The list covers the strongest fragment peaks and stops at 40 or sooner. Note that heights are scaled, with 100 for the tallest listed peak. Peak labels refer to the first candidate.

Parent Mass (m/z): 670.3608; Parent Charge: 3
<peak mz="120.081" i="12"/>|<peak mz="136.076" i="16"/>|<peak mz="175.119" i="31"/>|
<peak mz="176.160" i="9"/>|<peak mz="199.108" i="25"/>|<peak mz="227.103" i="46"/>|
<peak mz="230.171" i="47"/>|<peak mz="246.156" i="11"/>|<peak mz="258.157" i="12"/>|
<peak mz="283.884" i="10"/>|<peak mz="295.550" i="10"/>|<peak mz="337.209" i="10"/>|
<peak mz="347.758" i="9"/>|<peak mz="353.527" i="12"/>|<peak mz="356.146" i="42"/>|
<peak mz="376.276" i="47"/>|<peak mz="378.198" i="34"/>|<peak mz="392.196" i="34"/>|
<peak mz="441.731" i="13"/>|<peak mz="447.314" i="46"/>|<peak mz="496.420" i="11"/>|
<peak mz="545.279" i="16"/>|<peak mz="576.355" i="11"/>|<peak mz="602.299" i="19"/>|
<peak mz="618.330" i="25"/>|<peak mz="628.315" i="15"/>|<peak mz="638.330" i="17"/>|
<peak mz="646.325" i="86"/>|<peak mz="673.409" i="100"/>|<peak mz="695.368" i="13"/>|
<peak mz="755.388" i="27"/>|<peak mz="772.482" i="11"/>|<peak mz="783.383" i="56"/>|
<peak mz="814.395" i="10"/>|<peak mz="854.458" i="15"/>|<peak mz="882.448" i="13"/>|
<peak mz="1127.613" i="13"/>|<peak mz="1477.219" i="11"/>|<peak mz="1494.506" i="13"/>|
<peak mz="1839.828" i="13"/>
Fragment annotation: y4 673.409; b4 646.325; b5 783.383; intact tag 230.171; y1 376.276; int PE 227.103; y2 447.314; int PEE 356.146; b5^2 392.196; a5 755.388; int PE-CO 199.108; a4 618.330; b3 545.279; b4-H2O 628.315; a6 854.458; b6 882.448; b6^2 441.731; y8 1127.613; y3 576.355; y5 772.482; y4^2 337.209
Hits:
- [+229.1629]-EEGTHVPEEVPEAK[+229.1629] (secure, 99%)
Molecular formula: C82[13C]8H143N19[15N]2O30
Precursor mass error: +4.3 ppm
Explained intensity: 72%
Cleavages seen: 9 of 13
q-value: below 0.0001
From protein: Nucleosome assembly protein 1-like 3 (Nap1l3, Q794H2)
Location: 215-228
Organism: Mus musculus
Measured neutral mass: 2008.061 Da
Stretches of unproven order: E1-G3, P7-E9

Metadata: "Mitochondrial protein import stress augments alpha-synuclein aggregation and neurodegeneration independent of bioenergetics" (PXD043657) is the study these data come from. Organism: Mus musculus. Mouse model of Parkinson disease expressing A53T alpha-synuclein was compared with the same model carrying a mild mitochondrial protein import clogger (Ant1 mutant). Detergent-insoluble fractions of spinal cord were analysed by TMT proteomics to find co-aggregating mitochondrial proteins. Recorded for this sample: material: spinal cord, Triton X-100 insoluble fraction; extract: 0.5% Triton X-100 insoluble fraction. The peptides come from proteins digested with trypsin. The instrument used was Orbitrap Fusion Lumos.